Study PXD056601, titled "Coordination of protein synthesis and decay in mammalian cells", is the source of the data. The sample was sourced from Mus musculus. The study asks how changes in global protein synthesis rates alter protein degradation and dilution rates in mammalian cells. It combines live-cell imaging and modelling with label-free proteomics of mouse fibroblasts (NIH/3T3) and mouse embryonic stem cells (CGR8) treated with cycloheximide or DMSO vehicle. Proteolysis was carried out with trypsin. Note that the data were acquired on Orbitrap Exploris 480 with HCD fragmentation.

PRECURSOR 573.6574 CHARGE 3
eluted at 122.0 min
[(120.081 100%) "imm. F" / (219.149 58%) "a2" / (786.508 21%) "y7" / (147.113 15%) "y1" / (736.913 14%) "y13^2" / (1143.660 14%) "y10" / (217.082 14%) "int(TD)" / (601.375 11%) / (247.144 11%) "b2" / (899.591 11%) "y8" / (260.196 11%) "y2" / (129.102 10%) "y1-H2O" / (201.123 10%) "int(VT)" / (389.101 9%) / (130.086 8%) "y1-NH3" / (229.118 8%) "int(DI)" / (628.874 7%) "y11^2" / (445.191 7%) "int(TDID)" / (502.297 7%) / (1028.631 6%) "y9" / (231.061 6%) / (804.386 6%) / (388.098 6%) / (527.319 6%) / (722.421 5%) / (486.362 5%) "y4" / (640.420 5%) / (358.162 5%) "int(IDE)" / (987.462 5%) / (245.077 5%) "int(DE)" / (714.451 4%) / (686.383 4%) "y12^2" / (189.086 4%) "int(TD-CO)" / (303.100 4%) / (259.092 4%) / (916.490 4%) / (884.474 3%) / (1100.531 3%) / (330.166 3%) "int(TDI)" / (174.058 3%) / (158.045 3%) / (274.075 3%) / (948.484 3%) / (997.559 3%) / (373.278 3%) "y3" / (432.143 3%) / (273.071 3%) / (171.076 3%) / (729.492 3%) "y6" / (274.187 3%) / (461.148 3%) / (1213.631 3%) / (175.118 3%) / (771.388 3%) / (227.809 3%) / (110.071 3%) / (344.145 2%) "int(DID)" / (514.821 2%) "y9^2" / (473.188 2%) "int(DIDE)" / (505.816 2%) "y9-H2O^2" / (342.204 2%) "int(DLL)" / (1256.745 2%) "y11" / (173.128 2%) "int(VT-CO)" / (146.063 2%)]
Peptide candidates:
#1 FVTDIDELGKDLLLK - 99%
Modifications: none; Precursor mass error: +0.1 ppm; Backbone bonds with an ion: 12 of 14; Protein: Cyclin-dependent kinase 6 (Cdk6, Q64261); Residues: 265-279; Neutral mass: 1717.950 Da; Residues the ladder does not order: F1-V2, K10-D11